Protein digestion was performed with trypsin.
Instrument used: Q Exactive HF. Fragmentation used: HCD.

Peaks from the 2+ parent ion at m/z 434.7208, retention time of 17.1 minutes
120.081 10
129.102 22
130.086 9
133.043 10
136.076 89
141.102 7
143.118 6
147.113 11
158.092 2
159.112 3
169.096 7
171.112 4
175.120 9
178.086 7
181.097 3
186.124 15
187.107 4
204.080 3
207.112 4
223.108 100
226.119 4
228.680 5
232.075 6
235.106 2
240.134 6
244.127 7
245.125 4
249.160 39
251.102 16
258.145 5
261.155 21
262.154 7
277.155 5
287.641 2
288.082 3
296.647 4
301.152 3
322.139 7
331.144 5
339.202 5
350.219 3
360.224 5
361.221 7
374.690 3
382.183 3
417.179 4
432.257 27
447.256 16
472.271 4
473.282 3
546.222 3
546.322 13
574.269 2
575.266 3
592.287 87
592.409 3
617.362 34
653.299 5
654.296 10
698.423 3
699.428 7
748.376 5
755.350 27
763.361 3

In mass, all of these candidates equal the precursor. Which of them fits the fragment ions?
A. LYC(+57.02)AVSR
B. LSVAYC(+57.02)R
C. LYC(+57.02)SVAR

LYC(+57.02)AVSR, listed as A. Ion types: b and y; matched: 8 for A, 2 for B and 6 for C.

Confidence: near certain, 98%
Peak assignments: 136.076 (imm Y), 592.287 (y(5)), 249.160 (a(2)), 755.350 (y(6)), 432.257 (y(4)), 133.043 (imm C(cam)), 175.120 (y(1)), 361.221 (y(3)), 169.096 (int VS-H2O), 262.154 (y(2)), 143.118 (int AV-CO), 240.134 (int AVS-H2O), 232.075 (int C(+57.02)A), 331.144 (int C(+57.02)AV), 258.145 (int AVS), 277.155 (b(2)), 171.112 (int AV), 187.107 (int VS), 296.647 (y(5)++), 245.125 (y(2)-NH3), 159.112 (int VS-CO), 575.266 (y(5)-NH3), 204.080 (int C(+57.02)A-CO), 287.641 (y(5)-H2O++), 158.092 (y(1)-NH3)